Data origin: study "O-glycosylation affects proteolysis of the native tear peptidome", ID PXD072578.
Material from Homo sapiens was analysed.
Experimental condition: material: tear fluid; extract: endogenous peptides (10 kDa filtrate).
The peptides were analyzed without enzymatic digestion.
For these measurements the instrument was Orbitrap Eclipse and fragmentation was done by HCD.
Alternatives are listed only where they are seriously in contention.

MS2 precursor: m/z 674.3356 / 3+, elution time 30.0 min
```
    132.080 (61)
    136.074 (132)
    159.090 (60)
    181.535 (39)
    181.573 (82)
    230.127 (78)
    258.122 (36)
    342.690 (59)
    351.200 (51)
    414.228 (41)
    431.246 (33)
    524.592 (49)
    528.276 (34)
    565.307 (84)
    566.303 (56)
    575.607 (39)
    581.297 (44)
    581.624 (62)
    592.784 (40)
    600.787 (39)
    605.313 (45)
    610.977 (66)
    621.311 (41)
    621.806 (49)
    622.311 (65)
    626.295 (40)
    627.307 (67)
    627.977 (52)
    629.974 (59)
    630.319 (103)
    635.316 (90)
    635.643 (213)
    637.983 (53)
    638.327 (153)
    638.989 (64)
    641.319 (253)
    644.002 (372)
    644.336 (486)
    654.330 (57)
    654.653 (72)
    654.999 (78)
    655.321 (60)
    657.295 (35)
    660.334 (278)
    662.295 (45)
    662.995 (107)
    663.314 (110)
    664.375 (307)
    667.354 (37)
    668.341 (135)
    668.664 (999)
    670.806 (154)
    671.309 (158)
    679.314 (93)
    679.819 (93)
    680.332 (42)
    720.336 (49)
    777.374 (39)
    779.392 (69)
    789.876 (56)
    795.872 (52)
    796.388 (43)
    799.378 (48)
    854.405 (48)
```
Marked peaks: 565.307 [y4], 664.375 [y5], 779.392 [y6], 258.122 [b2], 414.228 [b3], 528.276 [b4], 342.690 [b5^2], 621.806 [b9^2], 679.314 [b10^2], 795.872 [y12-NH3^2], 667.354 [b5-NH3], 670.806 [b10-NH3^2], 720.336 [b11-NH3^2], 230.127 [a2], 668.341 [parent-H2O^3], 668.664 [parent-NH3^3], 136.074 [Y immonium], 159.090 [W immonium], 622.311 [b9^2+i], 671.309 [b10-NH3^2+i], 679.819 [b10^2+i]
ID: AWRNRC[Carbamidomethyl]QNRDVRQYV
Certainty: confident, 99%
Next best: none close
Calculated monoisotopic mass: 2019.9922 Da
Error: -3.6 ppm
Backbone bonds with an ion: 7 of 14
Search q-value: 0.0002
Protein: Lysozyme C (LYZ, P61626)
Residues: 129-143
Measured neutral mass: 2019.985 Da
Residues whose order the peaks leave open: A1-W2, C6-R9, R12-V15